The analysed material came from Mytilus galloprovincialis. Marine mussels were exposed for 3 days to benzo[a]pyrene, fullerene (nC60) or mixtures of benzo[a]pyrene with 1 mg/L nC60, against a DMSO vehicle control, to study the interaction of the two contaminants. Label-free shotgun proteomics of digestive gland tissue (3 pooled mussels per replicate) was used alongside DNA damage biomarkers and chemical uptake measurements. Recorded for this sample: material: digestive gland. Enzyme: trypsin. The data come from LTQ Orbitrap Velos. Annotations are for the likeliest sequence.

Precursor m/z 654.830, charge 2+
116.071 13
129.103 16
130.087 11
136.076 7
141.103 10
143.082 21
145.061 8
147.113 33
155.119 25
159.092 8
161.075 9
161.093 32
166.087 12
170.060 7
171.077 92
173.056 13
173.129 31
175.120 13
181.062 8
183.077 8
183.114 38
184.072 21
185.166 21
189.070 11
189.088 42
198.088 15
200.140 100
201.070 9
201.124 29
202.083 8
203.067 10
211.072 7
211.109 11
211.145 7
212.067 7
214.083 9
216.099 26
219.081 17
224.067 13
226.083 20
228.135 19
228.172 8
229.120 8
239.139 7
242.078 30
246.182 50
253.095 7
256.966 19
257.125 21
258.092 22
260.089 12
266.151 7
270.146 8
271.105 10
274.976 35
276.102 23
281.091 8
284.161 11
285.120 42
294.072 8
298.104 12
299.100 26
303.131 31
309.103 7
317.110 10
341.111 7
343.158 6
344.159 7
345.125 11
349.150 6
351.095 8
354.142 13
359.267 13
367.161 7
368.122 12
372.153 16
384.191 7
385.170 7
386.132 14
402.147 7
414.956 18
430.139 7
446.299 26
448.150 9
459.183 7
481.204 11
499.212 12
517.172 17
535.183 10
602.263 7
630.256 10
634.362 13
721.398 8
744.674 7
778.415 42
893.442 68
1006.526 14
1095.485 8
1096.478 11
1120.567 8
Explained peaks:
129.103 y(1)-H2O
130.087 y(1)-NH3
147.113 y(1)
161.093 a(2)
171.077 b(2)-H2O
184.072 internal-GSG-H2O
189.088 b(2)
202.083 internal-GSG
228.172 y(2)-H2O
242.078 internal-DGS-H2O
246.182 y(2)
258.092 internal-SGM-H2O
260.089 internal-DGS
276.102 internal-SGM
285.120 b(3)-H2O
303.131 b(3)
317.110 internal-DGSG
359.267 y(3)
446.299 y(4)
634.362 y(6)
721.398 y(7)
778.415 y(8)
893.442 y(9)
1006.526 y(10)
1120.567 y(11)
Call: STNIDGSGMSIVK, 99%
Mods: none; Elemental formula: C53H93N15O21S; Bonds covered: 10 of 12; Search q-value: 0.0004; From protein: Low-density lipoprotein receptor-related protein 4 (MGAL_10B056357, A0A8B6F3V9); Taxon: Mytilus galloprovincialis; Residues the ladder does not order: S1-T2, G8-M9